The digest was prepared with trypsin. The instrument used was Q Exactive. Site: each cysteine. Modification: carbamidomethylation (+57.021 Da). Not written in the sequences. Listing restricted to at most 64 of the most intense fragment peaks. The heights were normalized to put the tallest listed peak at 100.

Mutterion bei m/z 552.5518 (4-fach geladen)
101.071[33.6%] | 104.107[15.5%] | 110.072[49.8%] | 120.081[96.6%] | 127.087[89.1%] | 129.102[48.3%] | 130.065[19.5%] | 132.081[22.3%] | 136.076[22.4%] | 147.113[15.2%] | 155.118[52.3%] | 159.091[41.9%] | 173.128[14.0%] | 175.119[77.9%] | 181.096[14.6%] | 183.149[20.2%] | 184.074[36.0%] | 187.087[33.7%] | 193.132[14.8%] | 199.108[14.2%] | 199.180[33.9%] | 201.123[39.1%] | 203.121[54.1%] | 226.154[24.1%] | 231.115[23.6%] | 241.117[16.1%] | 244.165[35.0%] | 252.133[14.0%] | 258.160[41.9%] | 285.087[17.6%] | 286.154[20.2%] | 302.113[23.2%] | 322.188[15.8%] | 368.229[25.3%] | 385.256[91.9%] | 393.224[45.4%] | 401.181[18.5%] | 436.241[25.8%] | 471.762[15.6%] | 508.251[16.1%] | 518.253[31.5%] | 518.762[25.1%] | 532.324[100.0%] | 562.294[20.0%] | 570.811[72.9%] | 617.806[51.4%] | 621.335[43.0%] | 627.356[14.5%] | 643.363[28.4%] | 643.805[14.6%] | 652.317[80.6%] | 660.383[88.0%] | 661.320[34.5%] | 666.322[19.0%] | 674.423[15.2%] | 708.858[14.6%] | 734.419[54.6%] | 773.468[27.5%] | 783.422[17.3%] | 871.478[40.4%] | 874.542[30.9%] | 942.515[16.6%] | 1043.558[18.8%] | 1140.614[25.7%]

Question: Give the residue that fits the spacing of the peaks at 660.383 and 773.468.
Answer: The difference is 113.085, which corresponds to leucine or isoleucine (L/I), residue mass 113.084.

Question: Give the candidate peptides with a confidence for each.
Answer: KPTDELVHDAQSLLQFPIR
Certainty: 99%

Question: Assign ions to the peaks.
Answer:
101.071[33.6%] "imm(Q)" | 104.107[15.5%] "none" | 110.072[49.8%] "imm(H)" | 120.081[96.6%] "imm(F)" | 127.087[89.1%] "none" | 129.102[48.3%] "none" | 130.065[19.5%] "none" | 132.081[22.3%] "none" | 136.076[22.4%] "none" | 147.113[15.2%] "none" | 155.118[52.3%] "none" | 159.091[41.9%] "none" | 173.128[14.0%] "none" | 175.119[77.9%] "y1" | 181.096[14.6%] "none" | 183.149[20.2%] "none" | 184.074[36.0%] "none" | 187.087[33.7%] "none" | 193.132[14.8%] "y3 2+" | 199.108[14.2%] "none" | 199.180[33.9%] "none" | 201.123[39.1%] "none" | 203.121[54.1%] "none" | 226.154[24.1%] "b2" | 231.115[23.6%] "none" | 241.117[16.1%] "none" | 244.165[35.0%] "none" | 252.133[14.0%] "none" | 258.160[41.9%] "none" | 285.087[17.6%] "none" | 286.154[20.2%] "none" | 302.113[23.2%] "none" | 322.188[15.8%] "none" | 368.229[25.3%] "y3-NH3" | 385.256[91.9%] "y3" | 393.224[45.4%] "none" | 401.181[18.5%] "none" | 436.241[25.8%] "none" | 471.762[15.6%] "none" | 508.251[16.1%] "none" | 518.253[31.5%] "b9 2+" | 518.762[25.1%] "none" | 532.324[100.0%] "y4" | 562.294[20.0%] "none" | 570.811[72.9%] "none" | 617.806[51.4%] "b11 2+" | 621.335[43.0%] "none" | 627.356[14.5%] "none" | 643.363[28.4%] "y5-NH3" | 643.805[14.6%] "none" | 652.317[80.6%] "b12-H2O 2+" | 660.383[88.0%] "y5" | 661.320[34.5%] "b12 2+" | 666.322[19.0%] "none" | 674.423[15.2%] "none" | 708.858[14.6%] "b13-H2O 2+" | 734.419[54.6%] "none" | 773.468[27.5%] "y6" | 783.422[17.3%] "b7" | 871.478[40.4%] "none" | 874.542[30.9%] "none" | 942.515[16.6%] "none" | 1043.558[18.8%] "none" | 1140.614[25.7%] "none"

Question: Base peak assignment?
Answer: The signal at m/z 532.324 corresponds to y4, namely the last 4 residues (FPIR), charge 1+.

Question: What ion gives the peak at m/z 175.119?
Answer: mz=175.119; ion=y1; description=the last residue (R), charge 1+

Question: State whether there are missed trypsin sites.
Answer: Zero.

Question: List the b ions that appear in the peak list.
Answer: b2, b7, b9, b11 and b12.